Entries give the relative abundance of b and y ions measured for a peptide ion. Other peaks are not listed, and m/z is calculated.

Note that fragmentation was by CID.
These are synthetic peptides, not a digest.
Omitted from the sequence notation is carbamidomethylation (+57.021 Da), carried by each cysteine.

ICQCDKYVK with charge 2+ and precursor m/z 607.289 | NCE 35
246.181	9	y2+
269.173	1	y4++
274.122	15	b2+
402.181	5	b3+
403.170	1	b6++
409.245	14	y3+
470.731	11	y7++
484.702	4	b7++
534.236	4	b8++
537.340	48	y4+
550.747	100	y8++
562.211	22	b4+
652.366	6	y5+
677.238	30	b5+
805.333	6	b6+
812.397	22	y6+
940.456	50	y7+
968.396	16	b7+
1067.465	42	b8+
1100.486	3	y8+

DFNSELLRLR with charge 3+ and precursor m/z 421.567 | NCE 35
175.119	1	y1+
222.656	1	y3++
263.103	12	b2+
279.198	1	y4++
288.203	1	y2+
335.740	2	y5++
377.146	2	b3+
400.261	3	y6++
443.777	18	y7++
444.304	18	y3+
464.178	1	b4+
488.248	1	b8++
500.799	100	y8++
544.790	1	b9++
557.388	4	y4+
574.333	1	y9++
706.304	1	b6+
819.388	1	b7+

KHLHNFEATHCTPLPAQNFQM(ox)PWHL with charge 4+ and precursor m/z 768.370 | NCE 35
259.810	1	b6+++
266.161	1	b2+
269.161	5	y2+
276.650	1	y4++
326.503	1	b8+++
350.168	1	y5++
360.186	1	b9+++
379.245	1	b3+
389.211	1	b6++
414.197	3	y6++
455.240	1	y3+
459.216	1	b11+++
487.731	3	y7++
489.251	1	b8++
492.898	1	b12+++
516.304	1	b4+
525.249	1	b13+++
539.775	1	b9++
544.753	6	y8++
552.293	38	y4+
562.944	2	b14+++
595.295	7	b15+++
608.305	4	b10++
608.782	4	y9++
618.974	10	b16+++
630.347	1	b5+
644.301	2	y10++
664.978	1	y16+++
688.320	2	b11++
692.827	13	y11++
698.661	1	y17+++
699.328	59	y5+
699.674	59	b18+++
722.340	1	y18+++
738.844	11	b12++
748.697	86	b19+++
749.369	35	y12++
777.415	1	b6+
791.383	22	b20+++
797.895	3	y13++
814.377	1	y20+++
827.387	30	y6+
840.395	82	b21+++
843.912	100	b14++
848.419	1	y14++
852.391	1	y21+++
872.746	2	b22+++
892.438	4	b15++
906.458	1	b7+
927.957	24	b16++
928.435	24	y15++
935.772	6	y23+++
974.455	15	y7+
977.495	2	b8+
980.459	1	b24+++
991.986	23	b17++
1047.488	1	y17++
1049.008	19	b18++
1088.498	16	y8+
1122.542	6	b19++
1147.528	1	y19++
1186.571	2	b20++
1215.602	1	b10+
1216.557	2	y9+
1260.089	1	b21++
1287.594	1	y10+
1308.615	1	b22++
1346.613	1	y22++
1375.632	1	b11+
1384.647	1	y11+
1401.655	1	b23++

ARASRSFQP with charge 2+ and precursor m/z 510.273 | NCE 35
228.146	8	b2+
244.129	1	y2+
271.662	9	b5++
299.183	3	b3+
315.178	10	b6++
317.669	1	y5++
386.215	3	b4+
388.712	24	b7++
391.198	2	y3+
396.704	1	y7++
452.741	100	b8++
474.754	13	y8++
478.230	26	y4+
542.316	5	b5+
629.348	3	b6+
634.331	2	y5+
721.363	6	y6+
776.416	6	b7+
792.400	37	y7+
904.475	2	b8+

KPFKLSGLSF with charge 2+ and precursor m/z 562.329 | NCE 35
166.086	8	y1+
226.155	14	b2+
253.118	43	y2+
307.705	1	b5++
351.221	1	b6++
366.202	2	y3+
373.223	9	b3+
376.221	1	y7++
379.732	2	b7++
423.224	7	y4+
436.274	23	b8++
449.755	1	y8++
479.790	64	b9++
498.282	54	y9++
501.318	7	b4+
510.256	8	y5+
614.402	19	b5+
623.340	9	y6+
701.434	15	b6+
751.435	14	y7+
758.456	7	b7+
871.540	56	b8+
898.503	29	y8+
958.572	11	b9+
995.556	100	y9+

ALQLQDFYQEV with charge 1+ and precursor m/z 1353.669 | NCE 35
426.271	4	b4+
538.251	2	y4+
554.330	7	b5+
669.357	9	b6+
685.319	3	y5+
800.346	4	y6+
816.425	24	b7+
928.405	6	y7+
979.488	62	b8+
1041.489	10	y8+
1107.547	45	b9+
1169.547	6	y9+
1236.589	100	b10+
1282.631	1	y10+

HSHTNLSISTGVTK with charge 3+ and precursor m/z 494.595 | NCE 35
147.113	1	y1+
174.118	1	y3++
181.582	1	b3++
202.629	1	y4++
225.098	2	b2+
232.106	2	b4++
248.160	4	y2+
253.153	1	y5++
289.128	51	b5++
296.669	2	y6++
345.670	59	b6++
347.229	2	y3+
353.211	9	y7++
362.157	4	b3+
389.186	58	b7++
396.727	4	y8++
404.250	10	y4+
445.728	25	b8++
453.269	5	y9++
463.205	5	b4+
489.244	1	b9++
505.298	14	y5+
510.290	1	y10++
560.814	5	y11++
568.278	3	b11++
577.248	16	b5+
592.330	100	y6+
617.812	5	b12++
629.344	2	y12++
668.336	6	b13++
672.859	5	y13++
690.332	9	b6+
705.414	56	y7+
777.364	10	b7+
792.446	56	y8+
890.448	2	b8+
905.530	9	y9+
977.480	1	b9+
1019.573	1	y10+
1120.621	1	y11+
1135.549	1	b11+
1234.617	1	b12+